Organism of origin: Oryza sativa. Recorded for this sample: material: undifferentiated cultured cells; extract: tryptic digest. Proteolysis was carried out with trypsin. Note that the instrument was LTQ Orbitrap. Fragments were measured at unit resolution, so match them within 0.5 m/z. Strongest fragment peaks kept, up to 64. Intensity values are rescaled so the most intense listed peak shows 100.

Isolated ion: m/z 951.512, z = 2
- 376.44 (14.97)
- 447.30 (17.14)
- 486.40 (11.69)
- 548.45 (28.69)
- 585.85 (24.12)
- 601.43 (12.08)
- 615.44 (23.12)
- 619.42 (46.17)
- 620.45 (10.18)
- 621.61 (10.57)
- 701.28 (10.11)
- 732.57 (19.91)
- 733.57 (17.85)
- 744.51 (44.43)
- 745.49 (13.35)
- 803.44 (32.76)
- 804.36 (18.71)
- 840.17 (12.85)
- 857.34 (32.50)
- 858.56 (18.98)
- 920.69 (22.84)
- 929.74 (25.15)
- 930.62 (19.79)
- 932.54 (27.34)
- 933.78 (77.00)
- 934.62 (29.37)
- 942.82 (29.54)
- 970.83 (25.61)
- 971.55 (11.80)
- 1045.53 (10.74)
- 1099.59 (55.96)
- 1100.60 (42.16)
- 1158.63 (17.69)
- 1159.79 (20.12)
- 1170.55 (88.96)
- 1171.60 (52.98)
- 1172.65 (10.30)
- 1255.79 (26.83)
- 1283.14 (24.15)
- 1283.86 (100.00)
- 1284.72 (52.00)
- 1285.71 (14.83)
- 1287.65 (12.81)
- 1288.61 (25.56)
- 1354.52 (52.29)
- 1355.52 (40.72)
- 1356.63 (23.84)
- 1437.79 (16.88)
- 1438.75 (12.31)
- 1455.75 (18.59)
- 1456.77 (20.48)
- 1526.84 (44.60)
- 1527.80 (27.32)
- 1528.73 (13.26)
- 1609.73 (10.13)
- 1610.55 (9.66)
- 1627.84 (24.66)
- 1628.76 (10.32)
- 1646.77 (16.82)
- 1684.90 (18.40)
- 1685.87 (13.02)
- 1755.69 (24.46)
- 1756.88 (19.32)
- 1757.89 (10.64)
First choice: VRTEEELIEAIATATGAK
Confidence in the match: firm, 99%
Modifications: none
Molecular formula: C81H140N22O30
Residues the ladder does not order: V1-R2, T3-E4, A17-K18
Peak labels:
- 376.44: y4
- 447.30: y5
- 486.40: b4
- 548.45: y6
- 585.85: b10^2+
- 601.43: y7-18
- 615.44: b5
- 619.42: y7
- 620.45: y7 13C
- 732.57: y8
- 744.51: b6
- 745.49: b6 13C
- 803.44: y9
- 804.36: y9 13C
- 857.34: b7
- 932.54: y10
- 942.82: prec-18^2+
- 1045.53: y11
- 1099.59: b9
- 1100.60: b9 13C
- 1158.63: y12
- 1170.55: b10
- 1171.60: b10 13C
- 1283.86: b11
- 1284.72: b11 13C
- 1287.65: y13
- 1354.52: b12
- 1355.52: b12 13C
- 1437.79: b13-18
- 1455.75: b13
- 1456.77: b13 13C
- 1526.84: b14
- 1527.80: b14 13C
- 1609.73: b15-18
- 1610.55: b15-18 13C
- 1627.84: b15
- 1628.76: b15 13C
- 1646.77: y16
- 1684.90: b16
- 1685.87: b16 13C